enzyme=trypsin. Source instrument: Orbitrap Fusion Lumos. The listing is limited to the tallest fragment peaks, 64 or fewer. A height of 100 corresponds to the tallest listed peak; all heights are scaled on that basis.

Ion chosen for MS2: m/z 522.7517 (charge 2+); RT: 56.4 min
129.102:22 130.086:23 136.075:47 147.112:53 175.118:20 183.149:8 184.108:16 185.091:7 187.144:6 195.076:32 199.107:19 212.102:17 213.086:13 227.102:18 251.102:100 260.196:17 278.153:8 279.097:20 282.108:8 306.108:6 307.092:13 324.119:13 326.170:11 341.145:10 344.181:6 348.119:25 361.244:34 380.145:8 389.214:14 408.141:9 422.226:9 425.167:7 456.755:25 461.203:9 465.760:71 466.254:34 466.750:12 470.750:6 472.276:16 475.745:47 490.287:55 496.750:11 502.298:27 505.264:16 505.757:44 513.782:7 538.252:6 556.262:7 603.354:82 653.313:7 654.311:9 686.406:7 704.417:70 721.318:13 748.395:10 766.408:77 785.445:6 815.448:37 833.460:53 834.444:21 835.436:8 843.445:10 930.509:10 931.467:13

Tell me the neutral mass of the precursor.
By the relation M = (m/z − 1.00728) × 2, M is 1043.489 Da.

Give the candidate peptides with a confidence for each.
DYYTLVDR
ID confidence: 99%

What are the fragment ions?
175.118 = y1+ | 389.214 = y3+ | 502.298 = y4+ | 766.408 = y6+ | 279.097 = b2+ | 748.395 = y6-H2O+ | 251.102 = a2+ | 136.075 = imm. Y